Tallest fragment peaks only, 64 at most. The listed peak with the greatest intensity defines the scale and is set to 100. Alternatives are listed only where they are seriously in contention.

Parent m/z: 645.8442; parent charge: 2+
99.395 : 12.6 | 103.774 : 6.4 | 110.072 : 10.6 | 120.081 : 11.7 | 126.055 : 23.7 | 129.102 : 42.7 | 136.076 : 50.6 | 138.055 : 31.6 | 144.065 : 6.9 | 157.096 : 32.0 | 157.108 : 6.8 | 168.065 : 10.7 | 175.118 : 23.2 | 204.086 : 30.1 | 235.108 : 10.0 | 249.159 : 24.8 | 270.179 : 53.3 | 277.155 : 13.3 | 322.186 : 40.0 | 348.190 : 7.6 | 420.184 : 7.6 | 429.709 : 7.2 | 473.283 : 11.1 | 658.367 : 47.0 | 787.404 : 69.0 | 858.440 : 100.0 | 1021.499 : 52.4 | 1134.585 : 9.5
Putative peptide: GVLYAEGQNLAR
Est. probability: 0.99
Elemental formula: C56H91N17O18; Calculated monoisotopic mass: 1289.6728 Da; Error: +0.8 ppm; Share of listed intensity explained: 74%; Bonds covered: 7 of 11; Protein: Cytosol aminopeptidase (lap3.L, A0A974I2Y8)
Peak assignments: 175.12 -> y1; 473.28 -> y4; 658.37 -> y6; 787.40 -> y7; 858.44 -> y8; 1021.50 -> y9; 1134.59 -> y10; 157.10 -> b2; 270.18 -> b3; 157.11 -> y1-H2O; 129.10 -> a2; 235.11 -> int(YA); 249.16 -> int(LY-CO); 277.16 -> int(LY); 348.19 -> int(LYA); 136.08 -> imm(Y)

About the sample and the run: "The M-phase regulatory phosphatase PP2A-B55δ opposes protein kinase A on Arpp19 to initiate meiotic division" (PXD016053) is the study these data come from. Sample: Xenopus laevis. Digestion was done with trypsin. The experiment used Q Exactive Plus as its mass spectrometer.